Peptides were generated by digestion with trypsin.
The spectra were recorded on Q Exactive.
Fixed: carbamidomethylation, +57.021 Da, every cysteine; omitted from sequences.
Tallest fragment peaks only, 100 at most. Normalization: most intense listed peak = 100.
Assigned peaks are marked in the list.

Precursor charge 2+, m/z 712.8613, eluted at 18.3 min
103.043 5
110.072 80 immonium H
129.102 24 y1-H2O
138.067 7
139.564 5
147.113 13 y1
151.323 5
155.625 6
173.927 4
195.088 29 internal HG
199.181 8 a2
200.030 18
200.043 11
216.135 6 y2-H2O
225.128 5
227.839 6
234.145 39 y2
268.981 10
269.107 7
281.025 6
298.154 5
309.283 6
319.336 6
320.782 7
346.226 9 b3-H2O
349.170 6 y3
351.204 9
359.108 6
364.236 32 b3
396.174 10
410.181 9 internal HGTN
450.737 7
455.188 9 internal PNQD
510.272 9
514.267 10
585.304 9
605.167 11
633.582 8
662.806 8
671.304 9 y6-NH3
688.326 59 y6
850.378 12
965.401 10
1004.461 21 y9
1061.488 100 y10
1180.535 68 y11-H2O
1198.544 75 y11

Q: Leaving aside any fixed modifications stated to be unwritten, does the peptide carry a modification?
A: Negative.

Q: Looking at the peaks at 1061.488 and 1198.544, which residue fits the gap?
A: A gap of 137.056 fits histidine (H), residue mass 137.059.

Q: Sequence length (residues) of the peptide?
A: Its length is 13 residues.

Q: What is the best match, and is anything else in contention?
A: LLHGTNTPNQDSK - 0.99

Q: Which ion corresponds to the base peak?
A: The peak at m/z 1061.488 is assigned to y10, which represents the last 10 residues (GTNTPNQDSK), charge 1+.